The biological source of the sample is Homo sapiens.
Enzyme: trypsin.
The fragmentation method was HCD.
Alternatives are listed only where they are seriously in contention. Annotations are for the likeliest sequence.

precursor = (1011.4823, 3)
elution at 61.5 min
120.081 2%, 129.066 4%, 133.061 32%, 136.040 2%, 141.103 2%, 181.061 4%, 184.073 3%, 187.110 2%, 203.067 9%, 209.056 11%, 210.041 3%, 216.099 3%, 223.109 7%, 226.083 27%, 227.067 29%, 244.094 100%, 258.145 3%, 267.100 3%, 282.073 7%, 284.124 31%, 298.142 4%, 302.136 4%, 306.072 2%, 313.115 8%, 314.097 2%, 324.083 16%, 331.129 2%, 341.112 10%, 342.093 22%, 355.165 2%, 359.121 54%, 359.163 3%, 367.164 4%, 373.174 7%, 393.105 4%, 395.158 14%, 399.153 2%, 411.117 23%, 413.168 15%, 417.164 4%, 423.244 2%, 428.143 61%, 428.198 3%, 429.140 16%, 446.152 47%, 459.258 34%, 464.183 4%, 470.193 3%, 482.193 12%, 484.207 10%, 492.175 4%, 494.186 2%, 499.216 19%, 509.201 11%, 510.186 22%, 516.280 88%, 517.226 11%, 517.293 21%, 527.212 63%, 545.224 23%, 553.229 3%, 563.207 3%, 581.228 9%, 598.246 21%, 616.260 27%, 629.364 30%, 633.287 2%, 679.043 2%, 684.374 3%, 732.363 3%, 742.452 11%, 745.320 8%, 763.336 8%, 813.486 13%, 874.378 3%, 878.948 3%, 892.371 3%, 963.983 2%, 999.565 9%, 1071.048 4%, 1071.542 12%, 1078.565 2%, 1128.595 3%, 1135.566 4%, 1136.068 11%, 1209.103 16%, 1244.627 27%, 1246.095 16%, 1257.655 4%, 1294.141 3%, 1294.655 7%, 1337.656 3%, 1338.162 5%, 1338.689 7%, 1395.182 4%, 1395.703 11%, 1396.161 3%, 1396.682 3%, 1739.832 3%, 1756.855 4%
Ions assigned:
m/z 459.258: y4
m/z 516.280: y5 +G
m/z 629.364: y6 +L
m/z 742.452: y7 +L
m/z 813.486: y8 +A
m/z 999.565: y9 +W
m/z 1128.595: y10 +E
m/z 1257.655: y11 +E
m/z 1756.855: y15
m/z 878.948: y15++
m/z 963.983: y17++ +AV
m/z 1071.048: y19++ +DV
m/z 1135.566: y20++ +E
m/z 1209.103: y21++ +F
m/z 1244.627: y22++ +A
m/z 1294.141: y23++ +V
m/z 1337.656: y24++ +S
m/z 1395.182: y25++ +D
m/z 244.094: b2 +DQ
m/z 359.121: b3 +D
m/z 446.152: b4 +S
m/z 545.224: b5 +V
m/z 616.260: b6 +A
m/z 763.336: b7 +F
m/z 892.371: b8 +E
m/z 258.145: y2-NH3
m/z 1739.832: y15-NH3
m/z 226.083: b2-H2O
m/z 227.067: b2-NH3
m/z 341.112: b3-H2O
m/z 342.093: b3-NH3
m/z 428.143: b4-H2O
m/z 527.212: b5-H2O
m/z 598.246: b6-H2O
m/z 745.320: b7-H2O
m/z 216.099: a2
m/z 331.129: a3
m/z 517.226: a5
m/z 187.110: internal SV
m/z 203.067: internal DS
m/z 284.124: internal DSV-H2O
m/z 302.136: internal DSV
m/z 373.174: internal DSVA
m/z 120.081: imm. F
m/z 1338.162: y24++ M+1
Candidates, best first:
1. DQDSVAFEDVAVNFTHEEWALLGPSQK | near certain, 99%
Mods: none
Share of listed intensity explained: 67%
Bond coverage: 17 of 26
Protein match: Zinc finger protein 44 (ZNF44, P15621)
Position in protein: 48-74
Protein's organism: Homo sapiens
Precursor neutral mass: 3031.425 Da